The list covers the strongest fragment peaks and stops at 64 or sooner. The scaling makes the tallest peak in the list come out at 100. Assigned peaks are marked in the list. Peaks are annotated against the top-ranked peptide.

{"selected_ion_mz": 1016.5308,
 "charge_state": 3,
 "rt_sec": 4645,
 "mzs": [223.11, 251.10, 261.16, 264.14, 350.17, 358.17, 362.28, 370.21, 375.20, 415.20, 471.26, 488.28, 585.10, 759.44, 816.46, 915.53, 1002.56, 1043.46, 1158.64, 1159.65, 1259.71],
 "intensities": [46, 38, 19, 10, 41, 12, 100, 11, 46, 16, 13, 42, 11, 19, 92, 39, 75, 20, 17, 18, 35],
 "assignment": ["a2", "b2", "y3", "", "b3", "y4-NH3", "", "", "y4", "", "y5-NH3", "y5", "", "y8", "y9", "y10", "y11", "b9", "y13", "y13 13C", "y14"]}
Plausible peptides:
  SYVYTDSNILSPSFTLTGVSVGGTILNGGK (90%)
PTMs: none; Chemical formula: C136H215N33O46; Calculated monoisotopic mass: 3046.5499 Da; Error: +6.8 ppm; Cleavages seen: 12 of 29; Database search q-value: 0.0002; Source protein: Uncharacterized protein (DDB_G0290177, Q54GG6); Location: 43-72; Organism: Dictyostelium discoideum

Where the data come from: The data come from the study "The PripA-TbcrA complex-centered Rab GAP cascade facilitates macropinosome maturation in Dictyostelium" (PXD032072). Sample organism: Dictyostelium discoideum. Peptides were generated by digestion with trypsin. Setup: Q Exactive, HCD.